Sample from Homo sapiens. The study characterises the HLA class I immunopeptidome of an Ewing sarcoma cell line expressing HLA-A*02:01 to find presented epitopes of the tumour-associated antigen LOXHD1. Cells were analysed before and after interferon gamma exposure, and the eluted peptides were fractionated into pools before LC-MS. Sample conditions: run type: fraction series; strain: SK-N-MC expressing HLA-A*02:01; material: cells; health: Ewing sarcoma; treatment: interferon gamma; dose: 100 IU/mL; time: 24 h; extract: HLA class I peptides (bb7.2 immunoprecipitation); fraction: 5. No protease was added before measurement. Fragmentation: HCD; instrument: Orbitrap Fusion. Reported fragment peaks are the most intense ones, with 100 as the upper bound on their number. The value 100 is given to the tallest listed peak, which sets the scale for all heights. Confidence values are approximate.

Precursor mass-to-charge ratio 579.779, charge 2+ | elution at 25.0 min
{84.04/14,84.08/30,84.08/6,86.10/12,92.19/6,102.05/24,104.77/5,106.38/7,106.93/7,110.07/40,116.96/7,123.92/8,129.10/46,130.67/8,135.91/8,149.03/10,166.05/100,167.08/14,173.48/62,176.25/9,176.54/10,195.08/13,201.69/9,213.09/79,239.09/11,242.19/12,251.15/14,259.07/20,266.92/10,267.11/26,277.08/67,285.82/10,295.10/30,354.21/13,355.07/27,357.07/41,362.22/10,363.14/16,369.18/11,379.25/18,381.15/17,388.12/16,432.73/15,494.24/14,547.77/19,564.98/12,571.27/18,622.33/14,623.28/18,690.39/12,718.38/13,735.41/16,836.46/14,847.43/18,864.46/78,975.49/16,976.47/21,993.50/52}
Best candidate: KLHENLEEM(+15.99) (99%)
Modifications: oxidation on M9
Calculated monoisotopic mass: 1157.5387 Da
Matched intensity: 59%
Bond coverage: 6 of 8
Source protein: Centromere-associated protein E (CENPE, Q02224)
Position in protein: 1876-1884
Protein's organism: Homo sapiens
Peak assignments: y1 (166.05), y2 (295.10), b2 (242.19), b3 (379.25), b5 (622.33), b6 (735.41), b7 (864.46), b7++ (432.73), b8 (993.50), y2-H2O (277.08), b3-NH3 (362.22), b6-NH3 (718.38), b7-NH3 (847.43), b8-H2O (975.49), b8-NH3 (976.47), a7 (836.46), precursor-CH4SO++ (547.77), precursor-NH3++ (571.27), LH internal (251.15), HE internal (267.11), HEN-H2O internal (363.14), HEN internal (381.15), LHEN internal (494.24), immonium E-H2O (84.04), immonium K-NH3 (84.08), immonium L/I (86.10), immonium E (102.05), immonium H (110.07)